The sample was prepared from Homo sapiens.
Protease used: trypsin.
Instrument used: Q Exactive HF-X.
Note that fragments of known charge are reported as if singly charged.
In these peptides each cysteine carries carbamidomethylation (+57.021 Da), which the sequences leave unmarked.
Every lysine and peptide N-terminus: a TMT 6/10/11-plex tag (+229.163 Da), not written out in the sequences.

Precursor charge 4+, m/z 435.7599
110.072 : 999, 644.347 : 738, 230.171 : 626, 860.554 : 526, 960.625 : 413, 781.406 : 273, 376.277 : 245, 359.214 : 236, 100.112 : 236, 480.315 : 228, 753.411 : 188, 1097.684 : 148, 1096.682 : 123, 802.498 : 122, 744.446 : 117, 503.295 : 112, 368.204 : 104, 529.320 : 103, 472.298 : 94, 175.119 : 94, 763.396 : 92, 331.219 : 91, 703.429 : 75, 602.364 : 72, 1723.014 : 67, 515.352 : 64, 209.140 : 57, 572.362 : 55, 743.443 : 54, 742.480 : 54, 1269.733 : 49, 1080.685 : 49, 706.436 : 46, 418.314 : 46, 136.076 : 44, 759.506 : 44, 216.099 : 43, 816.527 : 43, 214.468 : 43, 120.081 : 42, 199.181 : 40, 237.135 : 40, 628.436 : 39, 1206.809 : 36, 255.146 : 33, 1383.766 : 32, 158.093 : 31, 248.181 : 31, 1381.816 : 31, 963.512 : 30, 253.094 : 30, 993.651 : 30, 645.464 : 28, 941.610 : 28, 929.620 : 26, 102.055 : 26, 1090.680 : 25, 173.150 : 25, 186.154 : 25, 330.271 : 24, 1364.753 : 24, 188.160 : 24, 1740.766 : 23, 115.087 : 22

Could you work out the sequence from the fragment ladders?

A neutral mass of 1739.010 Da follows from the precursor at m/z 435.7599 with charge 4+.

y ladder as read from the C-terminus, with water plus a proton (19.018) as the base:
y1 376.277: +357.259 = K(+229.16)
y3 645.464: +269.187 = a gap that fits L/I + R (order open)
y4 759.506: +114.042 = N
y5 860.554: +101.048 = T
y7 1096.682: +236.128 = a gap that fits H + V (order open)
y? 1381.816: +285.134 = a gap that fits E + R, or V + W (order open)
Between the last y ion and the whole peptide (MH+): 358.20 = E with the terminal +229.16

From the N-terminus, the b series, with one proton (1.007) as its origin:
b1 359.214: +358.207 = E with the terminal +229.16
b2 472.298: +113.084 = L/I
b3 529.320: +57.022 = G
b4 644.347: +115.027 = D
b5 781.406: +137.059 = H
b? 1364.753: +583.347 = a gap, not read here
(MH+ - H2O) less the final b ion: 357.25 = K(+229.16)

The complement of y 860.554 lies 99.07 from b 781.406: V

Result: ELGDHVTN[269.187]K, incomplete where a mass is shown. L = Leu or Ile.

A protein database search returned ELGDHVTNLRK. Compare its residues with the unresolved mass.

Gap 269.187 -> LR (269.185)
Its calculated mass is 1739.010 Da, and the precursor gives 1739.010.

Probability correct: 0.99
Fragment matches: {"110.072": "immonium H", "644.347": "b4", "230.171": "whole tag", "860.554": "y5", "781.406": "b5", "376.277": "y1", "359.214": "b1", "480.315": "y6²⁺", "753.411": "a5", "1097.684": "y7+i", "1096.682": "y7", "529.320": "b3", "472.298": "b2", "763.396": "b5-H2O", "331.219": "a1", "515.352": "y2-NH3", "209.140": "int HV-CO", "742.480": "y4-NH3", "759.506": "y4", "216.099": "int TN", "237.135": "int HV", "628.436": "y3-NH3", "1381.816": "y10", "963.512": "b7-H2O", "253.094": "int DH", "645.464": "y3", "941.610": "y6-H2O", "102.055": "immonium E", "1364.753": "b10"}